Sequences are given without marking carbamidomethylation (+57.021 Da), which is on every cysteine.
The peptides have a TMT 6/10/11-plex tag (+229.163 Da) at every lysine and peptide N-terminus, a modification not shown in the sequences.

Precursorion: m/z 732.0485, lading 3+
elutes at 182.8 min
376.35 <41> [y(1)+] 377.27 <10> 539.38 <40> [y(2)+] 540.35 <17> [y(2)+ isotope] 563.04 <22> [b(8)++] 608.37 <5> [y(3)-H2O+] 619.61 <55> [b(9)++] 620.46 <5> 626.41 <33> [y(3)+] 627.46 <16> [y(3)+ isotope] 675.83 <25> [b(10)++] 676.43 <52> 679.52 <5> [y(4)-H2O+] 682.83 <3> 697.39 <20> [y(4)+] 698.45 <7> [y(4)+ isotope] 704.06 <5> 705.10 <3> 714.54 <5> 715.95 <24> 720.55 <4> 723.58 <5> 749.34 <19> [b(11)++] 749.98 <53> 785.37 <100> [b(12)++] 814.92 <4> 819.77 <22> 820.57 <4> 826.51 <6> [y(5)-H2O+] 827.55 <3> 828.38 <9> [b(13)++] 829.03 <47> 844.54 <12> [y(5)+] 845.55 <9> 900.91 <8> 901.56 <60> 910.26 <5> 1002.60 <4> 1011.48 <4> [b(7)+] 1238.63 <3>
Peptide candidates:
1) M(ox)NSSCADILLFASYK [secure]
Formula: C91[13C]8H158N20[15N]2O29S2; Mass error: +1.0 ppm; Share of listed intensity explained: 56%; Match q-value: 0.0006; From protein: Pre-mRNA-processing-splicing factor 8 (PRPF8, Q6P2Q9); Protein positions: 1622-1636; Protein's organism: Homo sapiens; Measured neutral mass: 2193.124 Da; Order not shown by the fragments: M1-D7

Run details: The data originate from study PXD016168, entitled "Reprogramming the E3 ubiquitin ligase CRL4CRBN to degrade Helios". The sample was sourced from Homo sapiens. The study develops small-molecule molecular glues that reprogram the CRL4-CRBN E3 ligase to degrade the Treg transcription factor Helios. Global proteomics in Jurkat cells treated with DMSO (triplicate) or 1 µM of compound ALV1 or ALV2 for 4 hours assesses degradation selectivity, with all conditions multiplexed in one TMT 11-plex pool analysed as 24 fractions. Experimental condition: run type: fraction series; strain: Jurkat; material: cells; health: T-cell acute lymphoblastic leukemia cell line; time: 4 hours; tmt channels: vehicle (DMSO) x3, ALV1 1 µM, ALV2 1 µM; fraction: 22. The peptides result from digestion with trypsin. The spectra come from Orbitrap Fusion Lumos, and fragmentation was by CID. MS2 resolution: low (0.5 m/z tolerance).